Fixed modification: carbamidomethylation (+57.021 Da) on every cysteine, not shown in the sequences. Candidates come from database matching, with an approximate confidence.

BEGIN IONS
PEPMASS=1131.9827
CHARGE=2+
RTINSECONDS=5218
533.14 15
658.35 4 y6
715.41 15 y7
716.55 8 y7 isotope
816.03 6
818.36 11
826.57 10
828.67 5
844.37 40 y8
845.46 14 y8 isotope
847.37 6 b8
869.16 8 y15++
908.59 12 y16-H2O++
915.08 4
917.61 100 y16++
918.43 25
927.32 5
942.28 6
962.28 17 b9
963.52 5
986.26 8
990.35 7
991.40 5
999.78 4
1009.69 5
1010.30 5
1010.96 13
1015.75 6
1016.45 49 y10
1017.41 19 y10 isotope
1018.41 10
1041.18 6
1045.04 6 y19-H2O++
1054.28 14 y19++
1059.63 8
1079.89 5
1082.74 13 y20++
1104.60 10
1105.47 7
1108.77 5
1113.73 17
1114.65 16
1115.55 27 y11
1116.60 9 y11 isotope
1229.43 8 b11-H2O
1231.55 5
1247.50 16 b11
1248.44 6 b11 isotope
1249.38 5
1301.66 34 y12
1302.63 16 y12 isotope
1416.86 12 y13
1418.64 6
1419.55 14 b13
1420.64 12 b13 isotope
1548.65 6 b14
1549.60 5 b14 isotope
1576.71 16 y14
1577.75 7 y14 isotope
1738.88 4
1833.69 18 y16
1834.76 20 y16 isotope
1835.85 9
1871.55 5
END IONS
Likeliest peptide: VGSGEPCCDWVGDEGAGHFVK, near certain, 99%
Elemental formula: C96H139N27O33S2 | Error: +1.7 ppm | Share of listed intensity explained: 67% | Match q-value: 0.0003 | Precursor neutral mass: 2261.951 Da | Order not shown by the fragments: S3-E5, G12-D13, A16-K21

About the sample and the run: Source organism: Canis lupus familiaris. The sample: strain: MDCK; material: extracellular vesicles from conditioned medium; medium: MEM with 5% exosome-depleted FBS; extract: ultracentrifugation pellet, tryptic digest. The proteins were cleaved with trypsin. The instrument in this experiment was LTQ Orbitrap Elite. Expect fragment mass errors of up to 0.5 m/z.